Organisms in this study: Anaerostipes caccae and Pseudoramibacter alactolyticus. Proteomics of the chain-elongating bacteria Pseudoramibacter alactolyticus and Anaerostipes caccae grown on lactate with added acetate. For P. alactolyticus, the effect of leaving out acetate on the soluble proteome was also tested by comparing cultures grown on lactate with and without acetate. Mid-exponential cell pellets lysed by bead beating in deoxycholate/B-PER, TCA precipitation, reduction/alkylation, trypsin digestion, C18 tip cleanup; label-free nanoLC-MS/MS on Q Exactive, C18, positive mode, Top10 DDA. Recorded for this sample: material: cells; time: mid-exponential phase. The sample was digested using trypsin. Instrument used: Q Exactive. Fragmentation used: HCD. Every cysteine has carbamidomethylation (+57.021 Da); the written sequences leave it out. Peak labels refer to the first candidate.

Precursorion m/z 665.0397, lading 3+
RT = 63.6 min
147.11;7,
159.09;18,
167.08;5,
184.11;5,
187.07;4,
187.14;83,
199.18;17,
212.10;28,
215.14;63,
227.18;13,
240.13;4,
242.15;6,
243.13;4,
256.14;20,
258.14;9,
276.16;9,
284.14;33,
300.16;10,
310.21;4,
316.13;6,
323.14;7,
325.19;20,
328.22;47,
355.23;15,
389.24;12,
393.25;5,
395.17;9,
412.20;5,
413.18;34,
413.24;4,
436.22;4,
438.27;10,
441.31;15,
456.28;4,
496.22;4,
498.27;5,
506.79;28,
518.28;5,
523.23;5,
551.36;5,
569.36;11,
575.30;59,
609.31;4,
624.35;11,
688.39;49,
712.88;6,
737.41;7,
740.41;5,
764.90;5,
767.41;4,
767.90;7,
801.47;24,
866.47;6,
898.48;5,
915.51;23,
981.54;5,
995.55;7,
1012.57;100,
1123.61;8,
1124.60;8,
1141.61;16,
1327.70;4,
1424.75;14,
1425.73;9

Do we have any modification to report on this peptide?
No reportable modification.

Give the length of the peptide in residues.
Peptide length = 17 residues.

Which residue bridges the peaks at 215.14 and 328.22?
The step is 113.08; leucine or isoleucine (L/I) has residue mass 113.08 and matches it.

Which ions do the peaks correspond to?
- y9, 1012.57
- a2, 187.14
- b2, 215.14
- y5, 575.30
- y6, 688.39
- b3, 328.22
- int(PWE), 413.18
- int(PW), 284.14
- int(PN), 212.10
- y9(2+), 506.79
- y7, 801.47
- y8, 915.51
- int(PW-28), 256.14
- int(PNL), 325.19
- imm W, 159.09
- int(IL-28), 199.18
- y10, 1141.61
- b4, 441.31
- int(LIQ), 355.23
- y12, 1424.75
- int(IL), 227.18
- y3, 389.24
- b5, 569.36
- int(LGE), 300.16
- int(PNLL), 438.27
- y2, 276.16
- y2-18, 258.14
- int(PWE-18), 395.17
- y10-18, 1123.61
- y1, 147.11
- y9-17, 995.55
- y13-18(2+), 767.90
- int(WE), 316.13
- int(IQ), 242.15
- y12(2+), 712.88
- b5-18, 551.36
- b8, 981.54
- y4, 518.28
- int(QPW), 412.20
- int(PN-28), 184.11
- y8-17, 898.48
- y9-17(2+), 498.27
- int(LLGE), 413.24
- int(EI), 243.13
- y11, 1327.70
- int(GE), 187.07
- b3-18, 310.21

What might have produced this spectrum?
TILIQPWEPNLLGEIEK, probability 0.99